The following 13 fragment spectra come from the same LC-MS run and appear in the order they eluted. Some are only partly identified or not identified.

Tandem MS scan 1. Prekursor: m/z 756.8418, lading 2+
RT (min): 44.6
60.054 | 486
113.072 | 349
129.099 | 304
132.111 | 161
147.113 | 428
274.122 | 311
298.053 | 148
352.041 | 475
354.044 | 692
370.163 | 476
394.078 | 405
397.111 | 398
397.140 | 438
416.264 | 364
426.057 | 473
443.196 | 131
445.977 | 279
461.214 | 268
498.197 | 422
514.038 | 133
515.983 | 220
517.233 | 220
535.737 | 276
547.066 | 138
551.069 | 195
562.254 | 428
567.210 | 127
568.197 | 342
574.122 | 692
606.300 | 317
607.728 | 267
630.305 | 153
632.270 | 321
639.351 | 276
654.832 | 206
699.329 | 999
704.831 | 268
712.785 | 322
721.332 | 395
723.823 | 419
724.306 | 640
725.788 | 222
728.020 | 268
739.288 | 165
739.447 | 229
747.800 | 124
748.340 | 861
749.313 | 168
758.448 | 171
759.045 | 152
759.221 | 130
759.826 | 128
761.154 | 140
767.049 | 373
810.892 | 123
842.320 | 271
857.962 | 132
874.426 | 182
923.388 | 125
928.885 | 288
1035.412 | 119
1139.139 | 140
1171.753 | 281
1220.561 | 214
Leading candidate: no peptide assigned

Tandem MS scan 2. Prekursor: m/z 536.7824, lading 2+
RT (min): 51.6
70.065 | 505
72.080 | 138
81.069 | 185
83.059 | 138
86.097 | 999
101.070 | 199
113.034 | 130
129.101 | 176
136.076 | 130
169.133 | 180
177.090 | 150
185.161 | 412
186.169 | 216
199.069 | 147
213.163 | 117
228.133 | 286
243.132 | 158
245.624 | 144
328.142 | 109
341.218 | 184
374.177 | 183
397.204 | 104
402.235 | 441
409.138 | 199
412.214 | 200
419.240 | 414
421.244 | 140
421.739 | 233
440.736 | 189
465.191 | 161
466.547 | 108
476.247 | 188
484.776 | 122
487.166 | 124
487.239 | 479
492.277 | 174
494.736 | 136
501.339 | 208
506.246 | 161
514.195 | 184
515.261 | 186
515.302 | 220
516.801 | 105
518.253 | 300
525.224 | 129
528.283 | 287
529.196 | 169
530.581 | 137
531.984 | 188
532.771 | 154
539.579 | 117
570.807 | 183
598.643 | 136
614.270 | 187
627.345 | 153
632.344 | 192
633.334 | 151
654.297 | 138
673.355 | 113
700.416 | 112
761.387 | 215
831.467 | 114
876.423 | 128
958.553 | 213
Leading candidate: VPDGAVDPFR
Match confidence: favoured, 65%
Peaks accounted for: imm P = 70.065; y9++ = 487.239; y3 = 419.240; y7 = 761.387; a2 = 169.133; y5 = 633.334; imm V = 72.080; b7 = 654.297; y8 = 876.423

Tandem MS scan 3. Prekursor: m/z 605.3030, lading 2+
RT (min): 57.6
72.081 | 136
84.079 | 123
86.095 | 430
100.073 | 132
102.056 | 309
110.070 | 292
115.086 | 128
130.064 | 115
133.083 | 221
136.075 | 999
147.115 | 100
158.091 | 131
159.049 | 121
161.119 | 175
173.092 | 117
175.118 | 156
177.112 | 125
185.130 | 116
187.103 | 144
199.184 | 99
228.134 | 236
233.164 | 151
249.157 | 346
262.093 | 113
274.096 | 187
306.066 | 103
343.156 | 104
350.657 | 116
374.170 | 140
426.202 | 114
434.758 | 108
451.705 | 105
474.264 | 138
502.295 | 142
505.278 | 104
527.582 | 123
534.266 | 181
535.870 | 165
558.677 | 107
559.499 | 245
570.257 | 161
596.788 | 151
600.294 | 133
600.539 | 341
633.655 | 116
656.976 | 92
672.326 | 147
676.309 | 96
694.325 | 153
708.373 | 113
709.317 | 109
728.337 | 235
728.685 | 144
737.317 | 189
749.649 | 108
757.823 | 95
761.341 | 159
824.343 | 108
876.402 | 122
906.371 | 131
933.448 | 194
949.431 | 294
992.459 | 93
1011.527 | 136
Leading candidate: no confident match

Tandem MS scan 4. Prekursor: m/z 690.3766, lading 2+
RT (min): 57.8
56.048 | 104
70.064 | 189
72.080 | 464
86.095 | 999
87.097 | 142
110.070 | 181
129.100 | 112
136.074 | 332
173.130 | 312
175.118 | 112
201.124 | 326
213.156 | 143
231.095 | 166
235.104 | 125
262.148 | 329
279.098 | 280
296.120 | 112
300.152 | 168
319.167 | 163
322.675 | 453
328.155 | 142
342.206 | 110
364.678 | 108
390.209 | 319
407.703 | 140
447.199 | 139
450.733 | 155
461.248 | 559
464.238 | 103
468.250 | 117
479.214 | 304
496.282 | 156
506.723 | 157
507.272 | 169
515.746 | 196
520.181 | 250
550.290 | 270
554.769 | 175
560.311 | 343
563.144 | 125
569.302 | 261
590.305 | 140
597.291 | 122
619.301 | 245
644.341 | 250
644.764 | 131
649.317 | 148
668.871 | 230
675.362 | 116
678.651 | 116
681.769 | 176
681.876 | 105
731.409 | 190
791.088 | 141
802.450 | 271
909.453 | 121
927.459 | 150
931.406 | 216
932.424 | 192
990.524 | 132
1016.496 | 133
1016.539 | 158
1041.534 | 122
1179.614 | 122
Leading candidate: no reliable match

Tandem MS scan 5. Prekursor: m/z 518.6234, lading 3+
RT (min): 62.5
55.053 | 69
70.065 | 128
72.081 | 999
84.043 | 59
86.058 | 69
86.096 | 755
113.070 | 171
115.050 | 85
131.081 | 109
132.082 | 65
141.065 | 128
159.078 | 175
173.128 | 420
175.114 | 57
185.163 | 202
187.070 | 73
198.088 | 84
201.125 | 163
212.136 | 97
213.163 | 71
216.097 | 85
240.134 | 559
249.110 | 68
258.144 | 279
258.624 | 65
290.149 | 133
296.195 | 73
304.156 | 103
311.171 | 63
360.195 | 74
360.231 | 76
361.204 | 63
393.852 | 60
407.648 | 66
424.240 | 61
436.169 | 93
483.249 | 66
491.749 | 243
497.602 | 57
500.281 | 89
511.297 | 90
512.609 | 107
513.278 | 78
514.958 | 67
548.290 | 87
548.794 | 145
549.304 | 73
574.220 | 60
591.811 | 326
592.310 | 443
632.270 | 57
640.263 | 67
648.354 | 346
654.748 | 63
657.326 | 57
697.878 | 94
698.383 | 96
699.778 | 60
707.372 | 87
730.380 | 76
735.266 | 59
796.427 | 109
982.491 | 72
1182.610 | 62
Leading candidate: no confident match
Part of the spectrum fits: GTVISIGEDAVAHGVK, charge 3, m/z 518.28; its peaks: b3 = 258.144; y5 = 511.297; y8 = 796.427; y10 = 982.491; y12 = 1182.610

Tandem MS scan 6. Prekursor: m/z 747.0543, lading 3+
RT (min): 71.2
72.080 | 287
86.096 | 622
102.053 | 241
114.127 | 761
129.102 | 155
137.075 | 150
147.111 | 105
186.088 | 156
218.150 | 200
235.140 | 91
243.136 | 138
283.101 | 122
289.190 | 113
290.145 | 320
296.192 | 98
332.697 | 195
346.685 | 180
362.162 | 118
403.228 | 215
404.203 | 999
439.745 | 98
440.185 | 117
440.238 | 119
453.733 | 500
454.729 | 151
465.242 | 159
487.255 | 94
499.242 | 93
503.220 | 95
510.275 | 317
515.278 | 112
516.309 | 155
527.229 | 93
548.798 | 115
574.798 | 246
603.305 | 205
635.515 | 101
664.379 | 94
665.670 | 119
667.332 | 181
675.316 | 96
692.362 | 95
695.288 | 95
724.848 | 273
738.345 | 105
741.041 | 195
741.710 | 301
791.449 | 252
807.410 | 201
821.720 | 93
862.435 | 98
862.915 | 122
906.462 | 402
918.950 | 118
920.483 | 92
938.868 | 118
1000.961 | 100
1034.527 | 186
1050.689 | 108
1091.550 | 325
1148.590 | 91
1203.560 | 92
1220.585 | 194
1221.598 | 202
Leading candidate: no confident match

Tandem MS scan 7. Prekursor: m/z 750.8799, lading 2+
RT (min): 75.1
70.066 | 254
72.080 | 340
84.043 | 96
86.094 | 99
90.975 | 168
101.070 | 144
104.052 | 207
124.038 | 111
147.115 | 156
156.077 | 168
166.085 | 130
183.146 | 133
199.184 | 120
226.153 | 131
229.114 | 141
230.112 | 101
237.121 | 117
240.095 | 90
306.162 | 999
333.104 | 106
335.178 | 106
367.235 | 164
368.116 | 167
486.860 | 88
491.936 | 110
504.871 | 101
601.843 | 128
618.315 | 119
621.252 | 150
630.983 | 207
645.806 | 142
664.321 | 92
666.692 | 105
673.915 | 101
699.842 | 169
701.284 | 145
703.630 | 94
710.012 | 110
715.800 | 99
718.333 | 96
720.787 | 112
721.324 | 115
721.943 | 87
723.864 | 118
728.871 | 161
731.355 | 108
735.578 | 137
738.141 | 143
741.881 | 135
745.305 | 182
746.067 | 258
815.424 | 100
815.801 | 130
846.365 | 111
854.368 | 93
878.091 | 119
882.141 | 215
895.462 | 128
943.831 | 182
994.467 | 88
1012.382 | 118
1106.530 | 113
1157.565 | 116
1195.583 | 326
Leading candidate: unidentified

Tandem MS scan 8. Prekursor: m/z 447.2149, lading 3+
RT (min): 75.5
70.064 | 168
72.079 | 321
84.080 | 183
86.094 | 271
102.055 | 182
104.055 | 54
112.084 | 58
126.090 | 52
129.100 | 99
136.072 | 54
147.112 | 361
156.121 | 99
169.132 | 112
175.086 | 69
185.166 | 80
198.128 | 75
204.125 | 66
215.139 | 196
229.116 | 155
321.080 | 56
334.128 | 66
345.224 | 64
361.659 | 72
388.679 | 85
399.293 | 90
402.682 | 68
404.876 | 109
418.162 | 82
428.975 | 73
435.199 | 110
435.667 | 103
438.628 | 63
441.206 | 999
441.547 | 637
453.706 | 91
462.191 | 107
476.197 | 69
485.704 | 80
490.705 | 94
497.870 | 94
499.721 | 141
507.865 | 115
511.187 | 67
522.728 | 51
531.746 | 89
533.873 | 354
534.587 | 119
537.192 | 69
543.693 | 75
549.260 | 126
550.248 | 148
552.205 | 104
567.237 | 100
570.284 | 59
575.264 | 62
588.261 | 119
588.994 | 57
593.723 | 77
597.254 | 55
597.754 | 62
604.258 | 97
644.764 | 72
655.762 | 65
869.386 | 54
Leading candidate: no confident match

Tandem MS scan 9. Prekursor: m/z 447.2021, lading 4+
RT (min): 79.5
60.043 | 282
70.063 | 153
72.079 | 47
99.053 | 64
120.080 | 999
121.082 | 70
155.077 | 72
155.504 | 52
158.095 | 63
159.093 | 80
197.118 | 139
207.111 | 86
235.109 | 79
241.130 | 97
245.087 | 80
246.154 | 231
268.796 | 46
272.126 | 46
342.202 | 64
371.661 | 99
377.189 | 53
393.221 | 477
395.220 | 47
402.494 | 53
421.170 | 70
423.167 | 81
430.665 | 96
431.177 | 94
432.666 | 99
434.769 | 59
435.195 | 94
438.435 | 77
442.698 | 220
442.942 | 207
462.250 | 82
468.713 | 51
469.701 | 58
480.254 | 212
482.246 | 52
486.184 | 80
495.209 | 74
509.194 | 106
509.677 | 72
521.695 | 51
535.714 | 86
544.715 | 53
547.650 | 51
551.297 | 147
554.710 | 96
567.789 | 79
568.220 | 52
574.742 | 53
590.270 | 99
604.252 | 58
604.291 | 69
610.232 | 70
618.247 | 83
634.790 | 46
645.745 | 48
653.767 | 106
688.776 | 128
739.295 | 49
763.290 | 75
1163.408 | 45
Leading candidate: unassigned

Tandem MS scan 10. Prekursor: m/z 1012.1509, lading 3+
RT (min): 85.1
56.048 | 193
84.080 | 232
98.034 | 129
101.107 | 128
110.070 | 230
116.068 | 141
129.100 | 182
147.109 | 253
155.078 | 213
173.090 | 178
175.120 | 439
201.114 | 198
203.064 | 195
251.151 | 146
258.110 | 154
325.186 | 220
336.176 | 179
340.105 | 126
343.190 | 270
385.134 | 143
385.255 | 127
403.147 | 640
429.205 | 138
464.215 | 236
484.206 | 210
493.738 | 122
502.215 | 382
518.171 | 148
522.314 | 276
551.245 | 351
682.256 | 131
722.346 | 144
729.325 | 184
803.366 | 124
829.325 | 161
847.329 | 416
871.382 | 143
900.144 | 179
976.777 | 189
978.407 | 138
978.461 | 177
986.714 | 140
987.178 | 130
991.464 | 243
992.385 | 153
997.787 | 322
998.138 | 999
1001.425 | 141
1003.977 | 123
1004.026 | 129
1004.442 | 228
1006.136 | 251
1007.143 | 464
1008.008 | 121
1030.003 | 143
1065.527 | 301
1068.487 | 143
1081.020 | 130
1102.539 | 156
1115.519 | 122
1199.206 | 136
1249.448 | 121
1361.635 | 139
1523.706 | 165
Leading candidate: unknown

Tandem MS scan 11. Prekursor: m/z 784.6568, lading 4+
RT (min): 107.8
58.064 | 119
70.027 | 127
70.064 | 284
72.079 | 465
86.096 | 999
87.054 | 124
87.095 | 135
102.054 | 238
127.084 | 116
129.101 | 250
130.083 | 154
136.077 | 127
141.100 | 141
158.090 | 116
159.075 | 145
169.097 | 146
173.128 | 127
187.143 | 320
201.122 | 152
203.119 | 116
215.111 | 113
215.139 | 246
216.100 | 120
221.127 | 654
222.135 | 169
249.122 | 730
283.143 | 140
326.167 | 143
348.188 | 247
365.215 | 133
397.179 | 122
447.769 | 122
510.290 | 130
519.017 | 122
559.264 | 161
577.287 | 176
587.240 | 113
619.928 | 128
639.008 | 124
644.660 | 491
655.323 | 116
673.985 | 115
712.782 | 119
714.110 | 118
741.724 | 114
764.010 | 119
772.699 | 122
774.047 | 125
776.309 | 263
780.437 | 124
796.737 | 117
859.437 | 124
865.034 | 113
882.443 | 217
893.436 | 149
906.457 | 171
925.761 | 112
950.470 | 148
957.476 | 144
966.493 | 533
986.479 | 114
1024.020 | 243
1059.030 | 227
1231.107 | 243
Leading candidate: TFVNTIETIANPANASTHLGSFYHLAFAK
Match confidence: probable, 85%
Theoretical neutral mass: 3134.5825 Da
Peaks accounted for: imm L/I = 86.096; b2 = 249.122; a2 = 221.127; y18++ = 966.493; y18+++ = 644.660; imm V = 72.079; int TI-CO = 187.143; imm P = 70.064; y1-H2O = 129.101; b3 = 348.188; int TI = 215.139; imm E = 102.054; y20++ = 1059.030; y16++ = 882.443; b8 = 906.457; y2-NH3 = 201.122; int PA = 169.097; int AS = 159.075; y18-H2O++ = 957.476; int PA-CO = 141.100; y3 = 365.215; imm Y = 136.077; imm N = 87.054; int NPAN = 397.179

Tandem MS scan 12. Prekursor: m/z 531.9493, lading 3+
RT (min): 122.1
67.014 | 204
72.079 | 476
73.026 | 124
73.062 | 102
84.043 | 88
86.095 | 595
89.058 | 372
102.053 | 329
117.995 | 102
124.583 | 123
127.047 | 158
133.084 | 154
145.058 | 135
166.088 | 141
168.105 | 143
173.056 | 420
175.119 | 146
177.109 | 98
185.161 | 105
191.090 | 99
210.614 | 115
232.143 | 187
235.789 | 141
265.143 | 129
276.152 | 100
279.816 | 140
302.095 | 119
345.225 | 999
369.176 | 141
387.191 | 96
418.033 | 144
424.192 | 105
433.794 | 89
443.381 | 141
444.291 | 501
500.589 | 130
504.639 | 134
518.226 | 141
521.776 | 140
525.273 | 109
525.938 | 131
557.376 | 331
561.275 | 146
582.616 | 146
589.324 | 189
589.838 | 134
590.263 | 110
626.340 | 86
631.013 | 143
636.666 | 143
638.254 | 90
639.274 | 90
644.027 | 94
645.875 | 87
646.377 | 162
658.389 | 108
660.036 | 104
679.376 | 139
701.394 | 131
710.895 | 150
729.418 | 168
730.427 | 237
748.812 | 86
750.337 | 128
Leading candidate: no confident match

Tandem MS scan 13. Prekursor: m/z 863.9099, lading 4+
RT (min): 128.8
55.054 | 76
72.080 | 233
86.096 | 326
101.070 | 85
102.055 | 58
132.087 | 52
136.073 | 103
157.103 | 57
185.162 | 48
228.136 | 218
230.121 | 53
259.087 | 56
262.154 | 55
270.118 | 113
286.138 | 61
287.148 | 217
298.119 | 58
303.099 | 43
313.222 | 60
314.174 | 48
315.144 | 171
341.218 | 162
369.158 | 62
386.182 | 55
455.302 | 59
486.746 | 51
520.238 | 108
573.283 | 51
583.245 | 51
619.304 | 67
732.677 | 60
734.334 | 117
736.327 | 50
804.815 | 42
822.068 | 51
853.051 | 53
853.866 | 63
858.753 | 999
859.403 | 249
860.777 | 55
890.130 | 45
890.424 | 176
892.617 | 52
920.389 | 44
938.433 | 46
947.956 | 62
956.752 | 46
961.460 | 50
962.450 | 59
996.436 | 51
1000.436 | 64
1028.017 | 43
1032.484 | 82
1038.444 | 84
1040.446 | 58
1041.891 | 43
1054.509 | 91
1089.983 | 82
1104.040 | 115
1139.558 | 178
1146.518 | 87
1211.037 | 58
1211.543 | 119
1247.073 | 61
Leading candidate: unknown

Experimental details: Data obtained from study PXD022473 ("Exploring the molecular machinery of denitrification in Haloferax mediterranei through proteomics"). In terms of species, the sample is from Haloferax mediterranei ATCC 33500. Digest: trypsin. The fragments were produced by CID.